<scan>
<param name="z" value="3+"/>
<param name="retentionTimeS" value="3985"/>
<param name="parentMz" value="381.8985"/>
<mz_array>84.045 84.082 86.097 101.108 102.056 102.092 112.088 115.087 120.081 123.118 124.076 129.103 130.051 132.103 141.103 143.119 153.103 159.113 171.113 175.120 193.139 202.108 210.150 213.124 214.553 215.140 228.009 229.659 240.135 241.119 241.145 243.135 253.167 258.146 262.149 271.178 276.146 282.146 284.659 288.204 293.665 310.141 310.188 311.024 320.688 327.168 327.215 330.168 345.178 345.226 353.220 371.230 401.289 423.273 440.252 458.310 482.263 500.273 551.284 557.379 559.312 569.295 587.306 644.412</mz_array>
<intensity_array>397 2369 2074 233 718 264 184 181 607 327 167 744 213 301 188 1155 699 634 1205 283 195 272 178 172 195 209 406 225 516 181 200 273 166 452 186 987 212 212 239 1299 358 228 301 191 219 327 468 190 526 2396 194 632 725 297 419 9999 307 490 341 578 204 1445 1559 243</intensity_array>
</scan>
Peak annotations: 132.10: y1 | 288.20: y2 | 401.29: y3 | 458.31: y4 | 229.66: y4++ | 557.38: y5 | 644.41: y6 | 258.15: b2 | 371.23: b3 | 500.27: b4 | 587.31: b5 | 271.18: y2-NH3 | 240.14: b2-H2O | 241.12: b2-NH3 | 353.22: b3-H2O | 482.26: b4-H2O | 569.30: b5-H2O | 101.11: a1 | 559.31: a5 | 143.12: internal GI-CO | 171.11: internal GI | 215.14: internal EL-CO | 243.14: internal EL | 327.22: internal GIR | 330.17: internal LES | 84.05: imm(E-H2O) | 84.08: imm(K-NH3) | 86.10: imm(L/I) | 102.06: imm(E) | 112.09: imm(R-NH3)
Best match: KELESVGIRL, 0.99
Modifications: none | Intensity explained: 70% | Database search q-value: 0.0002 | From protein: Developmentally-regulated GTP-binding protein 2 (DRG2, P55039) | Location: 161-170 | Order not shown by the fragments: K1-E2

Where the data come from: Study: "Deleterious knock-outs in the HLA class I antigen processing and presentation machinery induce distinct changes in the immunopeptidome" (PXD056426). The biological material was derived from Homo sapiens. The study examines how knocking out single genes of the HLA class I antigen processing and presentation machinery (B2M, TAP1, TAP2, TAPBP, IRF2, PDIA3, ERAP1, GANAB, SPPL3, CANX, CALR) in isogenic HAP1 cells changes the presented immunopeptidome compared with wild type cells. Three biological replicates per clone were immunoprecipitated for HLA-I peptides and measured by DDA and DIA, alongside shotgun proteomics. Experimental condition: strain: HAP1; material: cultured cells; extract: HLA class I immunopeptides (W6/32 immunoprecipitation). The spectra come from peptides that were not subjected to protease digestion. The measurements used Q Exactive HF as the mass spectrometer and HCD for fragmentation.